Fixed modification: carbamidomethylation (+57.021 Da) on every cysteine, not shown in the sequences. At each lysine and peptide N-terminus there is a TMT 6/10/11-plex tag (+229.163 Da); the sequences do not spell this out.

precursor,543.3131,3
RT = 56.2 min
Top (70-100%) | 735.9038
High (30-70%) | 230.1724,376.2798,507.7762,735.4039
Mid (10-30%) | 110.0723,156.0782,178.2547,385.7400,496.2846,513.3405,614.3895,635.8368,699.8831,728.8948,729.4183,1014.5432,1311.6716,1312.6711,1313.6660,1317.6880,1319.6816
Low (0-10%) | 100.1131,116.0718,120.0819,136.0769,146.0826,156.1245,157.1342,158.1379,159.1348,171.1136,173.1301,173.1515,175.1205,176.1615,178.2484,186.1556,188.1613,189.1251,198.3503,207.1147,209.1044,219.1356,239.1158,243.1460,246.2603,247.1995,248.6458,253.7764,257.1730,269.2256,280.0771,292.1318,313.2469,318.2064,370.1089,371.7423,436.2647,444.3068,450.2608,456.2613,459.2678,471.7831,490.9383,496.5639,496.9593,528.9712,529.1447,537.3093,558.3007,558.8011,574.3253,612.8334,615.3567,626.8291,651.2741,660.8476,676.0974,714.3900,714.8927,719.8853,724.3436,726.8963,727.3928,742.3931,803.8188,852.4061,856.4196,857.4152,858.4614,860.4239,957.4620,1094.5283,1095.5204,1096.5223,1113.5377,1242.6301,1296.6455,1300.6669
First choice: IGEIQEDTHK
Posterior probability: 0.98
Elemental formula: C65[13C]8H120N16[15N]2O23
Mass error: +11.8 ppm
Intensity explained: 23%
Source protein: Methyl-accepting chemotaxis sensory transducer with Cache sensor (Dhaf_0079, B8FY43)
Organism: Desulfitobacterium hafniense
Measured neutral mass: 1626.917 Da
Termini: one end was not made by the enzyme
Order not shown by the fragments: I1-Q5
Labelled peaks: imm H (110.0723) | tag ion (230.1724) | y2 2+ (257.1730) | y1 (376.2798) | y2 (513.3405) | precursor-H2O 3+ (537.3093) | y3 (614.3895) | b9 2+ (626.8291) | y4 (729.4183) | y5 (858.4614) | b7 (1014.5432)

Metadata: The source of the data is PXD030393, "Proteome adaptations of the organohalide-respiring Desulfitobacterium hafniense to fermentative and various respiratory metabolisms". The sample under study is from Desulfitobacterium hafniense DCB-2. Conditions of this sample: strain: DCB-2; material: cells; extract: OFF-Gel peptide fraction; fraction: 10. The digesting enzyme was trypsin. The instrument was Orbitrap Fusion Lumos, and the fragmentation method was HCD.